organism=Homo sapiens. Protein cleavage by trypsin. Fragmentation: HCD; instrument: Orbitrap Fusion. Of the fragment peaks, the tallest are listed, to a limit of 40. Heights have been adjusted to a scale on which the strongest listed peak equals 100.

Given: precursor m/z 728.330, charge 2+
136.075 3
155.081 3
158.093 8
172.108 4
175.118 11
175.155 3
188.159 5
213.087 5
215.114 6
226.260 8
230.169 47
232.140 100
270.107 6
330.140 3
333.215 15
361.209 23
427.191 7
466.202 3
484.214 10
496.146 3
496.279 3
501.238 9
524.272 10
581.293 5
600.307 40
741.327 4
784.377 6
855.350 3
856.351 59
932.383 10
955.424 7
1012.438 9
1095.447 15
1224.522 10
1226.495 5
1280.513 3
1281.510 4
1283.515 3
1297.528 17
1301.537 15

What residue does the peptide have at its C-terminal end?
Arginine, symbol R.

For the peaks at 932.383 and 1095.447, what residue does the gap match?
The spacing of 163.064 matches tyrosine (Y), whose residue mass is 163.063.

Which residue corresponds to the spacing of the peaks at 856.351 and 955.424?
The residue mass of valine (V) is 99.068, which matches the gap of 99.073.

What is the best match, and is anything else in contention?
[+229.1629]-MYGC[+57.0215]DVGPDGR
Chance of being right: 0.99

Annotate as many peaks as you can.
y2 232.140 | b5 856.351 | intact tag 230.169 | y6 600.307 | b1 361.209 | y10 1095.447 | a1 333.215 | y1 175.118 | y5-NH3 484.214 | b2 524.272 | y9 932.383 | b9 1224.522 | b7 1012.438 | y5 501.238 | y1-NH3 158.093 | b6 955.424 | y4-NH3 427.191 | internal GPD 270.107 | y2-NH3 215.114 | b3 581.293 | internal PD 213.087 | b4 741.327 | a2 496.279 | y3-NH3 330.140 | Y immonium 136.075 | internal GP 155.081 | internal YGC[+57.0215]D 496.146

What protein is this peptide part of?
HLA class I histocompatibility antigen, B alpha chain (HLA-B, P01889), residues 122 to 132.

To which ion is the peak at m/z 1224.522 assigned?
What appears at m/z 1224.522 is b9, namely the first 9 residues (MYGCDVGPD), charge 1+.

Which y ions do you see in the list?
y1, y2, y5, y6, y9 and y10.

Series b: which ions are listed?
b1, b2, b3, b4, b5, b6, b7 and b9.